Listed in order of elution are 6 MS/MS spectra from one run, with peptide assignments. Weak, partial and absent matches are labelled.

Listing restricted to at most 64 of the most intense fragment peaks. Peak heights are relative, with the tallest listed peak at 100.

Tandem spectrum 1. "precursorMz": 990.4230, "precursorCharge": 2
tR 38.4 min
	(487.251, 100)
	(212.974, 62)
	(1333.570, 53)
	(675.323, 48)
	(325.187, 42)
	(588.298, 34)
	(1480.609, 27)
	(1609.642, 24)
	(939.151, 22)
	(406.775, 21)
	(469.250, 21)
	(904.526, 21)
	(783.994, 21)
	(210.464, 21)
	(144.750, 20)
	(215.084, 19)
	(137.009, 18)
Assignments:
y4	487.251
y5	588.298
y6	675.323
y12	1333.570
y13	1480.609
y14	1609.642
Peptide candidates:
1) EAGIEM[+15.9949]GDEEDLSTPNEK [90%]
Mods: oxidation on M6; Molecular formula: C79H126N20O37S; From protein: Aspartate--tRNA ligase, cytoplasmic (DARS1, Q3SYZ4); Precursor neutral mass: 1978.831 Da

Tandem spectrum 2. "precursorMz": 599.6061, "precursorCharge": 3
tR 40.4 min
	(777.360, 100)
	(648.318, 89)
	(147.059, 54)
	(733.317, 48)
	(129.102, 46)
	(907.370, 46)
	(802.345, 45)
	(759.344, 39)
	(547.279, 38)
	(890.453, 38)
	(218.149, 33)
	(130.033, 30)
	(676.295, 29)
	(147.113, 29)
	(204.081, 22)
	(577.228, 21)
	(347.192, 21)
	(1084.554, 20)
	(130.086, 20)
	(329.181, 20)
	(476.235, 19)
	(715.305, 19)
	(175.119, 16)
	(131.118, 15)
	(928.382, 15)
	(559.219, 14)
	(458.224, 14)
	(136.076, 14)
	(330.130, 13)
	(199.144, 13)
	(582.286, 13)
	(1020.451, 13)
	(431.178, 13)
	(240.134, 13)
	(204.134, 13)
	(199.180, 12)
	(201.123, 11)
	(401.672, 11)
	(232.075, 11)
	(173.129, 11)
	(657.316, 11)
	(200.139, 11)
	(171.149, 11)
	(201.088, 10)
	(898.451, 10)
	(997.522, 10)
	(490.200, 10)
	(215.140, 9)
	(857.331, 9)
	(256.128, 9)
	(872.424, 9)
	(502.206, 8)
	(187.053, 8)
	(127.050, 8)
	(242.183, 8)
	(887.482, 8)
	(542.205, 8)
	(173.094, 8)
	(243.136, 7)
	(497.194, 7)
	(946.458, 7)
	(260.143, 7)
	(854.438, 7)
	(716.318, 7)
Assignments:
y1	147.113
y2	218.149
y3	347.192
y4	476.235
y5	547.279
y6	648.318
y7	777.360
y8	890.453
b2	260.143
b4	490.200
b5	577.228
b6	676.295
b7	733.317
b8	907.370
b9	1020.451
y1-H2O	129.102
y1-NH3	130.086
y2-H2O	200.139
y2-NH3	201.123
y3-H2O	329.181
y4-H2O	458.224
y7-H2O	759.344
y8-H2O	872.424
b5-H2O	559.219
b7-H2O	715.305
b9-NH3 2+	502.206
int TA	173.094
int AE	201.088
int GC[+71.0371]-CO	204.081
int LE-CO	215.140
int GC[+71.0371]	232.075
int LE	243.136
int AEE	330.130
int ETAE	431.178
Peptide candidates:
1) KMDDSVGC[+71.0371]LETAEEAK [99%]
Mods: propionamide on C8; Molecular formula: C72H121N19O30S2; Precursor neutral mass: 1795.796 Da

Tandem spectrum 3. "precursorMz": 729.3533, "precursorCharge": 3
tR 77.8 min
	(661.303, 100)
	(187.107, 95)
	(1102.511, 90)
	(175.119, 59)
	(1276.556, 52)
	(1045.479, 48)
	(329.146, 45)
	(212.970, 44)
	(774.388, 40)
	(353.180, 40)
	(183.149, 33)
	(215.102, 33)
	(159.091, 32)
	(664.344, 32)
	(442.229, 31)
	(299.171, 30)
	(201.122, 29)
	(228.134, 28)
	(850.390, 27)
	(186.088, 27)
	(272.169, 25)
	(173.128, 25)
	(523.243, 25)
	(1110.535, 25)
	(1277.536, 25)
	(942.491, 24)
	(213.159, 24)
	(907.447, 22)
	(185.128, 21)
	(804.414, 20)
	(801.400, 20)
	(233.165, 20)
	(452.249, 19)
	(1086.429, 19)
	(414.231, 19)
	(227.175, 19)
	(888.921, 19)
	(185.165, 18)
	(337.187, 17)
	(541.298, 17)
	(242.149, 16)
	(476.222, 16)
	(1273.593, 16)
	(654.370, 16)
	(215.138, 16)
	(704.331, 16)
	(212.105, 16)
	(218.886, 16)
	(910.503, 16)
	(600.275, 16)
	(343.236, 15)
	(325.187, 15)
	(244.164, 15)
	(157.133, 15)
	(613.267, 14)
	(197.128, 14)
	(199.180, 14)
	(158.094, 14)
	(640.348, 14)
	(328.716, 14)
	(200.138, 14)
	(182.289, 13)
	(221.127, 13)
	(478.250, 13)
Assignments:
y1	175.119
y3	476.222
y5	661.303
y6	774.388
y8	1045.479
y8 2+	523.243
y9	1102.511
y10	1276.556
b2	215.102
b4	329.146
b5	442.229
b6	541.298
b7	654.370
b10	910.503
y1-NH3	158.094
a2	187.107
a5	414.231
int LA-CO	157.133
int LA	185.128
int IV-CO	185.165
int AN	186.088
int IV	213.159
int GGI	228.134
int LAN	299.171
immonium W	159.091
Peptide candidates:
1) DVGGIVLANAC[+71.0371]GPC[+71.0371]IGQWDR [99%]
Mods: propionamide on C11 and propionamide on C14; Molecular formula: C93H148N28O29S2; From protein: Aconitate hydratase, mitochondrial (ACO2, P20004); Precursor neutral mass: 2185.038 Da

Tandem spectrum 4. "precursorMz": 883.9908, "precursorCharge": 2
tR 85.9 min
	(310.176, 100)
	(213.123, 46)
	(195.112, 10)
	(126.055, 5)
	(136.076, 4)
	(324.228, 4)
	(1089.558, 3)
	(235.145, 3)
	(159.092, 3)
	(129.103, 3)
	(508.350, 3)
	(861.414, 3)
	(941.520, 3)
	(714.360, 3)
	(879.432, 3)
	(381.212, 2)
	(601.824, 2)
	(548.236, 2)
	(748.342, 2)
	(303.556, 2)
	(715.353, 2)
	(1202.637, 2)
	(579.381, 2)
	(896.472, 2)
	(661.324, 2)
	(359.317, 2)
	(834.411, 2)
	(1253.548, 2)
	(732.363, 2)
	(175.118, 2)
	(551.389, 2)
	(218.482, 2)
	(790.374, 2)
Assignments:
y2	213.123
y3	310.176
y4	381.212
b8	879.432
b10	1089.558
b11	1202.637
y2-H2O	195.112
b7-H2O	790.374
b8-H2O	861.414
int PLL	324.228
int PLLLA	508.350
Peptide candidates:
1) FALTM[+15.9949]DLAPLLLAAPPP [90%]
Mods: oxidation on M5; Molecular formula: C84H135N17O22S; Precursor neutral mass: 1765.967 Da

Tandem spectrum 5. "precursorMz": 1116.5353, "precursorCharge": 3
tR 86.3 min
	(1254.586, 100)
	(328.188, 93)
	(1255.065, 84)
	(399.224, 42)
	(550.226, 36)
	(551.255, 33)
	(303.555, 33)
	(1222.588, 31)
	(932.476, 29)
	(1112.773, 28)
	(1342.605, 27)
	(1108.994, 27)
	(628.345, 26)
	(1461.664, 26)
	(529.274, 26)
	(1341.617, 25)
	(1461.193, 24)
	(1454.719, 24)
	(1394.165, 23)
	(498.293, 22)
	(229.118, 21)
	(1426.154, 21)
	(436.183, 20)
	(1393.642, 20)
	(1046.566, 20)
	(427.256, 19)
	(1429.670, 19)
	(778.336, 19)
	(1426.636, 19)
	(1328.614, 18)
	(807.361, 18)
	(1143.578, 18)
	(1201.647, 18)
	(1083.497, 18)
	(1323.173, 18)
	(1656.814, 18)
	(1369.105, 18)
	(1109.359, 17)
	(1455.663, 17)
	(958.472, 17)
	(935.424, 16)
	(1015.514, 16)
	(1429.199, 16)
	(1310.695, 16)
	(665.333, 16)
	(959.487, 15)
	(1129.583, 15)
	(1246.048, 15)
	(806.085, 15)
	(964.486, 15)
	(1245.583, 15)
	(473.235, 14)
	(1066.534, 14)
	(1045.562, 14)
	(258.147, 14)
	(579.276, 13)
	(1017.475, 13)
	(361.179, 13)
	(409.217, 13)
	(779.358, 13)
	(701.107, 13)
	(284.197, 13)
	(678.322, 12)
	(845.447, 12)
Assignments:
y5	529.274
y7	807.361
y8	935.424
y20 2+	1254.586
y22 2+	1369.105
b3	328.188
b4	427.256
b5	498.293
int IVA	284.197
int DIVA	399.224
Peptide candidates:
1) VDIVAINDPFIDLHYMVYM[+15.9949]FQYDSTHGK [50%]
2) VDIVAINDPFIDLHYM[+15.9949]VYMFQYDSTHGK [40%]
Precursor neutral mass: 3346.584 Da

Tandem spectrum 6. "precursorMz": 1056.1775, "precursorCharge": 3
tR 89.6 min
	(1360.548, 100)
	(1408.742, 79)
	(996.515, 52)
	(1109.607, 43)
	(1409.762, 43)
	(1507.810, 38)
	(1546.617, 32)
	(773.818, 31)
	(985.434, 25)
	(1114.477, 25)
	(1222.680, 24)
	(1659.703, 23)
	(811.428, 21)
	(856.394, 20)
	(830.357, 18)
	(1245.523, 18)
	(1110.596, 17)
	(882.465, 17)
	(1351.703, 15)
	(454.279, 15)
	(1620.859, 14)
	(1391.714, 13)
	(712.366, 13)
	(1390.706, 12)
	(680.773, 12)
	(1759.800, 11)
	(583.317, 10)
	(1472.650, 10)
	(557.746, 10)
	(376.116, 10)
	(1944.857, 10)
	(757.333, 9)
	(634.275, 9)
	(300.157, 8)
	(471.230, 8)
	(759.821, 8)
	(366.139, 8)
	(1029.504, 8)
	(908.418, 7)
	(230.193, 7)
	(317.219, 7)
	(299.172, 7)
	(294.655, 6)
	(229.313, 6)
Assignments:
y3	317.219
y4	454.279
y5	583.317
y6	712.366
y7	811.428
y8	882.465
y9	996.515
y10	1109.607
y11	1222.680
y12	1351.703
y13	1408.742
y14	1507.810
b4	471.230
b7	757.333
b8	856.394
b9	985.434
b10	1114.477
b10 2+	557.746
b11	1245.523
b12	1360.548
b12 2+	680.773
b13	1546.617
b13 2+	773.818
b14	1659.703
b14 2+	830.357
b16 2+	908.418
b17	1944.857
y13-H2O	1390.706
y13-NH3	1391.714
int LNA	299.172
int GEI	300.157
int EMD	376.116
Peptide candidates:
1) HGLYGDNVEEMDWLVGEILNAVEEHGLK [99%]
Mods: none; Molecular formula: C140H212N36O46S; From protein: Sulfatase N-terminal domain-containing protein (LOC516494, A0ABI0NMJ8); Precursor neutral mass: 3165.511 Da

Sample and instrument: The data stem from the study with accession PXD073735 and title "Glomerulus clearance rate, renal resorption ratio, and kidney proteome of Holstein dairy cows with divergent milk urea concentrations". The sample is from Bos taurus. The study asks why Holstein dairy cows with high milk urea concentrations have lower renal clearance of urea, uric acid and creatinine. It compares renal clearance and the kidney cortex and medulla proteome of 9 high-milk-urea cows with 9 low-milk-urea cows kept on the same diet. enzyme=trypsin. Recorded on Q Exactive HF.